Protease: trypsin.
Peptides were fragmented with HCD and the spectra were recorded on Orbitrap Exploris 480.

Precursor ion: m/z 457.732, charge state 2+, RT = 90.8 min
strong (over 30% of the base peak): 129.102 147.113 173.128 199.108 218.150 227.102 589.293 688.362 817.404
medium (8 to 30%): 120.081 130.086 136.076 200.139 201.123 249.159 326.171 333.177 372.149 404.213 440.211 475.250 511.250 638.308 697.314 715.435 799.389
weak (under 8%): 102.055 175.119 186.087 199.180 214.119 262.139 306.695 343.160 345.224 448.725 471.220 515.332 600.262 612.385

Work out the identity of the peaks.
* 147.11 = y1 +K
* 218.15 = y2 +A
* 333.18 = y3 +D
* 404.21 = y4 +A
* 475.25 = y5 +A
* 589.29 = y6 +N
* 688.36 = y7 +V
* 817.40 = y8 +E
* 227.10 = b2 +PE
* 326.17 = b3 +V
* 440.21 = b4 +N
* 511.25 = b5 +A
* 697.31 = b7 +AD
* 129.10 = y1-H2O
* 130.09 = y1-NH3
* 200.14 = y2-H2O
* 201.12 = y2-NH3
* 799.39 = y8-H2O
* 199.11 = a2
* 448.73 = precursor-H2O++
* 186.09 = internal NA
* 214.12 = internal VN
* 343.16 = internal EVN
* 372.15 = internal NAAD
* 102.06 = imm E

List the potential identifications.
1) PEVNAADAK [0.99]